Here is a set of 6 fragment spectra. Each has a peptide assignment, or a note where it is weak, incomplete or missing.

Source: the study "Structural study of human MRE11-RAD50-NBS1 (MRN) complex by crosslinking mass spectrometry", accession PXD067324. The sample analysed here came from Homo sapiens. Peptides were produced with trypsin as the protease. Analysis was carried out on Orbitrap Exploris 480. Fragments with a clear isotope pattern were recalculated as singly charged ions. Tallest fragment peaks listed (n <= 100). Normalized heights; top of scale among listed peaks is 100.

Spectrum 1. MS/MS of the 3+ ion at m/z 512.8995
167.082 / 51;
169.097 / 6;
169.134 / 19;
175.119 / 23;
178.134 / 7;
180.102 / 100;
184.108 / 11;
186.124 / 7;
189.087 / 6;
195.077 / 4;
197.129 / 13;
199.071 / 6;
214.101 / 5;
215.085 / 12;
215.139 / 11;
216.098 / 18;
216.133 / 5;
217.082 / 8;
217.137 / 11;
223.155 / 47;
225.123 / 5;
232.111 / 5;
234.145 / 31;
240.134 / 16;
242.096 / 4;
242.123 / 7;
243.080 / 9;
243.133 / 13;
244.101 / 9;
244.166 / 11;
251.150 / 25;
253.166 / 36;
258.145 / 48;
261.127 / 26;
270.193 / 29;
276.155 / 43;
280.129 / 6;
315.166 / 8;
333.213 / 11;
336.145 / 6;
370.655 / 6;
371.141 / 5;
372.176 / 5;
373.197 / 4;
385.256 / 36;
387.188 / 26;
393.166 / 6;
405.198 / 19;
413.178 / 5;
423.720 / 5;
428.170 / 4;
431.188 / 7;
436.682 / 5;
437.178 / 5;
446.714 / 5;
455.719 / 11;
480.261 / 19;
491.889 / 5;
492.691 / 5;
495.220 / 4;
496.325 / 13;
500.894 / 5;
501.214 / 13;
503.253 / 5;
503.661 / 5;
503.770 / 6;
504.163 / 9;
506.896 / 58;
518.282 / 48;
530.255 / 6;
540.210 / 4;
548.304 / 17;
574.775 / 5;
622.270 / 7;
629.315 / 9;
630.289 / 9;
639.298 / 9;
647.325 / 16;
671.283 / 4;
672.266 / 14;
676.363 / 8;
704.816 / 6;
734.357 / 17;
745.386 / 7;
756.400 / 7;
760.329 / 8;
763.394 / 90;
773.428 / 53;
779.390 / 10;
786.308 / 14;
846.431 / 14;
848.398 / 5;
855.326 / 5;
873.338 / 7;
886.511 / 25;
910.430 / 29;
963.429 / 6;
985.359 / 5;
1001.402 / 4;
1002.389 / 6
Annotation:
276.155	y(2) +EK
405.198	y(3) +E
518.282	y(4) +L
647.325	y(5) +E
734.357	y(6) +S
848.398	y(7) +N
963.429	y(8) +D
574.775	y(9)^2+ +K[+57.0215]
639.298	y(10)^2+ +E
704.816	y(11)^2+ +M
258.145	y(2)-H2O
387.188	y(3)-H2O
629.315	y(5)-H2O
242.096	b(2)-H2O
243.080	b(2)-NH3
371.141	b(3)-H2O
671.283	b(5)-H2O
672.266	b(5)-NH3
336.145	b(5)-H2O^2+
786.308	b(6)-NH3
393.166	b(6)-H2O^2+
873.338	b(7)-NH3
436.682	b(7)-H2O^2+
437.178	b(7)-NH3^2+
1001.402	b(8)-H2O
1002.389	b(8)-NH3
622.270	b(10)-H2O^2+
232.111	a(2)
506.896	precursor-H2O^3+
372.176	int ELE
Leading candidate: QMEK[+57.0215]DNSELEEK
Probability: 75%
Neutral mass: 1535.677 Da

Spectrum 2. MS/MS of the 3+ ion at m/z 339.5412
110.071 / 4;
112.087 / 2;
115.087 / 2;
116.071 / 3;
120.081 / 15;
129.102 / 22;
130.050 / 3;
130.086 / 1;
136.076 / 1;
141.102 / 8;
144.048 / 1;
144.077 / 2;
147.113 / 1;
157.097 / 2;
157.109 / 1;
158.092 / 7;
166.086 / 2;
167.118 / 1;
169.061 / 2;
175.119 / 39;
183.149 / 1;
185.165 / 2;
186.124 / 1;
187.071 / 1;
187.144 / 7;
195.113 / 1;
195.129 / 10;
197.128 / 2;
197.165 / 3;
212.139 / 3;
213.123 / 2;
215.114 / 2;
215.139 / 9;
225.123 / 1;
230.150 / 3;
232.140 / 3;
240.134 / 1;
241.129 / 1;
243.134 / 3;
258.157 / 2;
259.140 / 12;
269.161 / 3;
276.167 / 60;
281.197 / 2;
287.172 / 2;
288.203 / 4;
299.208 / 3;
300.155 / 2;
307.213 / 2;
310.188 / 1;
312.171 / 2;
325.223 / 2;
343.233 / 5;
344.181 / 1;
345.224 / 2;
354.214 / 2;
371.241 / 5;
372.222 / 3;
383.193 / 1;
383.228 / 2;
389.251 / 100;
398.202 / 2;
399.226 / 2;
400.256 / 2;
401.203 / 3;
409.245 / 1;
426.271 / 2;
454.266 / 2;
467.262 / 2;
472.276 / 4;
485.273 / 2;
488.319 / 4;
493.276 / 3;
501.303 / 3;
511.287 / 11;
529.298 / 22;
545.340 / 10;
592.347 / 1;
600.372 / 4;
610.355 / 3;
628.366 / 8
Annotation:
175.119	y(1) +R
276.167	y(2) +T
389.251	y(3) +I
195.129	y(3)^2+
488.319	y(4) +V
545.340	y(5) +G
230.150	b(2) +KT
343.233	b(3) +L
472.276	b(4) +E
529.298	b(5) +G
628.366	b(6) +V
157.109	y(1)-H2O
158.092	y(1)-NH3
258.157	y(2)-H2O
259.140	y(2)-NH3
371.241	y(3)-H2O
372.222	y(3)-NH3
186.124	y(3)-H2O^2+
212.139	b(2)-H2O
213.123	b(2)-NH3
325.223	b(3)-H2O
454.266	b(4)-H2O
511.287	b(5)-H2O
610.355	b(6)-H2O
501.303	a(5)
600.372	a(6)
129.102	int GV-CO
157.097	int GV
169.061	int EG-H2O
187.071	int EG
187.144	int TL-CO
197.128	int TL-H2O
215.139	int TL
225.123	int LE-H2O
243.134	int LE
300.155	int LEG
344.181	int TLE
399.226	int LEGV
401.203	int TLEG
112.087	imm. R-NH3
Leading candidate: KTLEGVITR
Probability: 99%
Chemical formula: C44H81N13O14
Theoretical neutral mass: 1015.6026 Da
Source protein: DNA repair protein RAD50 (RAD50, Q92878)
Residues: 112-120
Taxon: Homo sapiens
Neutral mass: 1015.602 Da
Order not shown by the fragments: K1-T2

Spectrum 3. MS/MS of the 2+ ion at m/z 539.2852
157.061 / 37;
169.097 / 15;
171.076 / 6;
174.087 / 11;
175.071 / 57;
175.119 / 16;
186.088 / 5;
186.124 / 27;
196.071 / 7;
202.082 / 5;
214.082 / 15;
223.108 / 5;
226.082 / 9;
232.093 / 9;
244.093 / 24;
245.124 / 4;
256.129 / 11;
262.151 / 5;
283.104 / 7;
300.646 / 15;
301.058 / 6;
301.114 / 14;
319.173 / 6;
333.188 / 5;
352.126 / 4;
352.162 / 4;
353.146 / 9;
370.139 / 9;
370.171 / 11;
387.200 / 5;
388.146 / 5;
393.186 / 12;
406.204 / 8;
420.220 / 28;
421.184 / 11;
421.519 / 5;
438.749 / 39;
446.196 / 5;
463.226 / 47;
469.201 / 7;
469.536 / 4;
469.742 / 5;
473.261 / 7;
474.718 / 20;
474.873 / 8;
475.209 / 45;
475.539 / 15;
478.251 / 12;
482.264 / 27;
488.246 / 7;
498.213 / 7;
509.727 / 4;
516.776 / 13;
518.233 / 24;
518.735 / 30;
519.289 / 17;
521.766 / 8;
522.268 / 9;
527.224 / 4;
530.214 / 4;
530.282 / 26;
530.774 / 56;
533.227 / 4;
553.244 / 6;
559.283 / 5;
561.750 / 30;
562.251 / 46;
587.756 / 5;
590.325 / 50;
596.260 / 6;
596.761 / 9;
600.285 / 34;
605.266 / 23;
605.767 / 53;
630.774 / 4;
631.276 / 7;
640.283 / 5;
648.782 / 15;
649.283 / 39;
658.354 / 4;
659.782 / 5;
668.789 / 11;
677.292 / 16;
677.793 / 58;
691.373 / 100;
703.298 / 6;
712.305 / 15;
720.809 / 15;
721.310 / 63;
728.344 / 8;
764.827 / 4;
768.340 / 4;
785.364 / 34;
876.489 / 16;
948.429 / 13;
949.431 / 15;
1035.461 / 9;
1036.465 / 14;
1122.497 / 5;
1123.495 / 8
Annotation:
175.119	y(1) +R
262.151	y(2) +S
333.188	y(3) +A
420.220	y(4) +S
519.289	y(5) +V
590.325	y(6) +A
691.373	y(7) +T
876.489	y(8) +K[+57.0215]
438.749	y(8)^2+
482.264	y(9)^2+ +S
202.082	b(2) +NS
387.200	b(3) +K[+57.0215]
488.246	b(4) +T
559.283	b(5) +A
658.354	b(6) +V
245.124	y(2)-NH3
473.261	y(9)-H2O^2+
370.171	b(3)-NH3
174.087	a(2)
530.282	precursor-H2O^2+
530.774	precursor-NH3^2+
Leading candidate: NSK[+57.0215]TAVSASR
Probability: 90%
Chemical formula: C42H76N16O17
Theoretical neutral mass: 1076.5574 Da
Source protein: Double-strand break repair protein MRE11 (MRE11, P49959)
Residues: 607-616
Taxon: Homo sapiens
Neutral mass: 1076.556 Da
Order not shown by the fragments: none

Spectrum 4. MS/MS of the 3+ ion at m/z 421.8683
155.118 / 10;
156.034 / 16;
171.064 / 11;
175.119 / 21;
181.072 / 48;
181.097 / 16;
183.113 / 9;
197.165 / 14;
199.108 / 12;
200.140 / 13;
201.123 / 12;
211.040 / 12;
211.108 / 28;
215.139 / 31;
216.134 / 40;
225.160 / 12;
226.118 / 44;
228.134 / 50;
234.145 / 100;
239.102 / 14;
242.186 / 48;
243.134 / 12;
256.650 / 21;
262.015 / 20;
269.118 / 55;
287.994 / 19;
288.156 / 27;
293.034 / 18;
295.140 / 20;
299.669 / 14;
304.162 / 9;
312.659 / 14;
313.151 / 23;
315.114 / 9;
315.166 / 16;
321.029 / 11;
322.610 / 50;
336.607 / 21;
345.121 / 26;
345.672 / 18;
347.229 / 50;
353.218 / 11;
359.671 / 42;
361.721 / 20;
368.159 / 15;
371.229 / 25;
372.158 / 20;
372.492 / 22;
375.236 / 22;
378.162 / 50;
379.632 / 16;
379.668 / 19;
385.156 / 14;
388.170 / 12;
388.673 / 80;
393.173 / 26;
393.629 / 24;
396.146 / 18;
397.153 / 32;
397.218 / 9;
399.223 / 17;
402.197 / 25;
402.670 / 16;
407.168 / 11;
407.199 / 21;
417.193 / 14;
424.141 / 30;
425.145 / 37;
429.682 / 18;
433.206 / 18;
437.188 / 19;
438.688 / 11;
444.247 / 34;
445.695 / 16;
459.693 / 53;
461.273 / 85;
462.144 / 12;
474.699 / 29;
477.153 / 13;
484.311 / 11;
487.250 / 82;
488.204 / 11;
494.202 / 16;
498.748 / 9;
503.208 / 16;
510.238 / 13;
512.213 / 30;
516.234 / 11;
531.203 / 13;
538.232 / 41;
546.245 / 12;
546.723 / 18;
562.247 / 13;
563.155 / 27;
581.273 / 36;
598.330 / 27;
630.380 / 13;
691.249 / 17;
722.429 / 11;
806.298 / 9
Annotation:
234.145	y(2) +SK
347.229	y(3) +L
461.273	y(4) +N
598.330	y(5) +H
299.669	y(5)^2+
242.186	b(2) +LK
424.141	b(3) +E[+52.9115]
269.118	b(4)^2+ +I
216.134	y(2)-H2O
444.247	y(4)-NH3
225.160	b(2)-NH3
396.146	a(3)
315.166	int NLS
Leading candidate: LKEIEHNLSK with an iron(III) ion in place of three protons (+52.911 Da); the site is not settled
Probability: 90%
Source protein: DNA repair protein RAD50 (RAD50, Q92878)
Residues: 255-264
Taxon: Homo sapiens
Neutral mass: 1262.583 Da

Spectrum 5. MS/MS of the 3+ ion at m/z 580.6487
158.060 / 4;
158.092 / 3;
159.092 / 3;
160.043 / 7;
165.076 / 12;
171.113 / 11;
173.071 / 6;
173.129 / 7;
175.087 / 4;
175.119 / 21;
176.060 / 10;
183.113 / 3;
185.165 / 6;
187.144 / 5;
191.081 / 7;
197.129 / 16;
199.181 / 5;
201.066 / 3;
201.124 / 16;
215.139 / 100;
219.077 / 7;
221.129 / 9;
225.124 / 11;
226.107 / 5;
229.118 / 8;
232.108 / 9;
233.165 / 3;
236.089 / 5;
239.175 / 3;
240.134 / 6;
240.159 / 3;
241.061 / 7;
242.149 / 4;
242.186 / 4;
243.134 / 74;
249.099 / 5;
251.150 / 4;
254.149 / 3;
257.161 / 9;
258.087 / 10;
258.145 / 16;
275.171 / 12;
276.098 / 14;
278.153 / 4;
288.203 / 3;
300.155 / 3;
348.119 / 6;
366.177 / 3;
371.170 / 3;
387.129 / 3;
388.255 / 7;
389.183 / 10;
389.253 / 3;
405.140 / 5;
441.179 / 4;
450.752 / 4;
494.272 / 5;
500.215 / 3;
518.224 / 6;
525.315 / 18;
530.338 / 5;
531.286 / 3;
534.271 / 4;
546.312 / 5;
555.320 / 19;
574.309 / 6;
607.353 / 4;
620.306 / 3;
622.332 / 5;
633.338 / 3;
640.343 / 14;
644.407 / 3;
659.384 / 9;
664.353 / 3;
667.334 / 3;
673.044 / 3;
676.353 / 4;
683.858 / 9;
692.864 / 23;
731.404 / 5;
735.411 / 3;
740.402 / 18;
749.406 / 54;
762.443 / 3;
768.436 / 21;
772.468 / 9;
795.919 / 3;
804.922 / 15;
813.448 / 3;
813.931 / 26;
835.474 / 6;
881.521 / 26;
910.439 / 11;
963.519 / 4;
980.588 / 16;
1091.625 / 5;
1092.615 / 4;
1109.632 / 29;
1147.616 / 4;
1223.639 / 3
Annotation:
275.171	y(2) +QK
388.255	y(3) +L
525.315	y(4) +H
640.343	y(5) +D
768.436	y(6) +K
881.521	y(7) +I
980.588	y(8) +V
1109.632	y(9) +E
555.320	y(9)^2+
664.353	y(10)^2+ +W[+31.9898]
692.864	y(11)^2+ +G
749.406	y(12)^2+ +L
813.931	y(13)^2+ +E
243.134	b(2) +IE
257.161	y(2)-H2O
258.145	y(2)-NH3
622.332	y(5)-H2O
1091.625	y(9)-H2O
546.312	y(9)-H2O^2+
683.858	y(11)-H2O^2+
740.402	y(12)-H2O^2+
804.922	y(13)-H2O^2+
225.124	b(2)-H2O
215.139	a(2)
171.113	int LG
201.124	int EV-CO
229.118	int EV
242.149	int LQ
242.186	int IK
251.150	int HL
276.098	int GW[+31.9898]
300.155	int ELG
348.119	int W[+31.9898]E
366.177	int DHL
387.129	int GW[+31.9898]E-H2O
389.183	int LGW[+31.9898]
405.140	int GW[+31.9898]E
494.272	int IKDH
518.224	int ELGW[+31.9898]
159.092	imm. W
Leading candidate: IELGW[+31.9898]EVIKDHLQK
Probability: 90%
Chemical formula: C79H126N20O24
Theoretical neutral mass: 1738.9254 Da
Source protein: Serine-protein kinase ATM (ATM, Q13315)
Residues: 389-402
Taxon: Homo sapiens
Neutral mass: 1738.924 Da
Order not shown by the fragments: Q13-K14

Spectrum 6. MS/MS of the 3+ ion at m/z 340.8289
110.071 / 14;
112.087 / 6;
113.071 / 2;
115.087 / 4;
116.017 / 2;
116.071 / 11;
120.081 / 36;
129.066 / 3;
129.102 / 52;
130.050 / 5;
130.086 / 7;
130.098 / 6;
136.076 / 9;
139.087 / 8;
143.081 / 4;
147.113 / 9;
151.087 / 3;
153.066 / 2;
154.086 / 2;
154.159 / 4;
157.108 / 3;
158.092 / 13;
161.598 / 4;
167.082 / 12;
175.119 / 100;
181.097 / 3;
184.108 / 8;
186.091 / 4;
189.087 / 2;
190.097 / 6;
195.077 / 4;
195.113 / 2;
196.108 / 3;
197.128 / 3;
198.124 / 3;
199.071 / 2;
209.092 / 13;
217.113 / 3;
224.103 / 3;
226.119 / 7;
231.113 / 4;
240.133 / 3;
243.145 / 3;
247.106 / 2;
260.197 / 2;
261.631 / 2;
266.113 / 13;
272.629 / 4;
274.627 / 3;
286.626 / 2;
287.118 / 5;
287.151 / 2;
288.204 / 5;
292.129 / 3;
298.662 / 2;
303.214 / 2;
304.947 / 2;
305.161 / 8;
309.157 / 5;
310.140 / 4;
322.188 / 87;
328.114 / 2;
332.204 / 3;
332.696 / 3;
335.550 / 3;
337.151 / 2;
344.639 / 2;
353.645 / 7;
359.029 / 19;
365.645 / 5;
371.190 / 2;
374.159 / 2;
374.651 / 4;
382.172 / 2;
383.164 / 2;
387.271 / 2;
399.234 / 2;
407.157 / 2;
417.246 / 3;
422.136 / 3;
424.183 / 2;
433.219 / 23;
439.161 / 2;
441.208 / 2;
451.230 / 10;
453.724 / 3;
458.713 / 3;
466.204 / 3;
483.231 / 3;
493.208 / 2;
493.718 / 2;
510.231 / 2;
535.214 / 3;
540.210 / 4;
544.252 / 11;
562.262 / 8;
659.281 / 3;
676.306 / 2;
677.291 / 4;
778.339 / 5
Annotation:
175.119	y(1) +R
322.188	y(2) +F
161.598	y(2)^2+
451.230	y(3) +E
226.119	b(2) +N[-17.0265]K
441.208	b(4) +TN
157.108	y(1)-H2O
158.092	y(1)-NH3
305.161	y(2)-NH3
433.219	y(3)-H2O
217.113	y(3)-H2O^2+
562.262	y(4)-H2O
676.306	y(5)-H2O
677.291	y(5)-NH3
778.339	y(6)-NH3
453.724	y(7)-NH3^2+
209.092	b(2)-NH3
309.157	b(3)-H2O
310.140	b(3)-NH3
424.183	b(4)-NH3
198.124	a(2)
112.087	imm. R-NH3
120.081	imm. F
Leading candidate: N[-17.0265]KTNEEFR
Probability: 70%
Neutral mass: 1019.465 Da